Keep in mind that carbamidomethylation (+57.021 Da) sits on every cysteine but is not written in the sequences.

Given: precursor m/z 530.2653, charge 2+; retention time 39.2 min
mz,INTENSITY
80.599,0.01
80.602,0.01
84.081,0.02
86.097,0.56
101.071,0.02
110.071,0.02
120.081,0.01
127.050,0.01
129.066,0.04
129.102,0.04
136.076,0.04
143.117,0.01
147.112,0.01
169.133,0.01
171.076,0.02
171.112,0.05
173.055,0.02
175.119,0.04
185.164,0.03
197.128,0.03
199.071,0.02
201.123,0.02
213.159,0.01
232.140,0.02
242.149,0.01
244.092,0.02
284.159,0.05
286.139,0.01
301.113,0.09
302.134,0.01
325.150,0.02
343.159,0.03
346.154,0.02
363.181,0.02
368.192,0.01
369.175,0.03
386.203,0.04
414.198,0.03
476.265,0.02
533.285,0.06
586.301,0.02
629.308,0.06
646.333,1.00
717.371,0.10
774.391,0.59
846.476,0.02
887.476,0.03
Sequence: GDIGAP(ox)GLMGR, 99%
PTMs: oxidation on P6; Theoretical neutral mass: 1058.5179 Da; Precursor error: -1.7 ppm; Share of listed intensity explained: 85%; Backbone bonds with an ion: 9 of 10; Species: Schistosoma mansoni; Observed mass: 1058.516 Da; Order not shown by the fragments: G1-D2
Peak labels: L/I immonium 86.10, int(GA-CO) 101.07, int(GA) 129.07, int(IG-CO) 143.12, int(P(ox)G) 171.08, int(IG) 171.11, b2 173.06, y1 175.12, y2 232.14, int(IGA) 242.15, int(P(ox)GL) 284.16, b3 286.14, b4-H2O 325.15, b4 343.16, y3-NH3 346.15, y3 363.18, a5 386.20, b5 414.20, y4 476.27, y5 533.29, y6-NH3 629.31, y6 646.33, y7 717.37, y8 774.39, y9 887.48

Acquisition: Sample from Schistosoma mansoni. Sample details: material: esophageal fragment of adult worm; time: adult, 45 days after mouse infection. Protein digestion was performed with trypsin. Mass spectrometer: Q Exactive HF.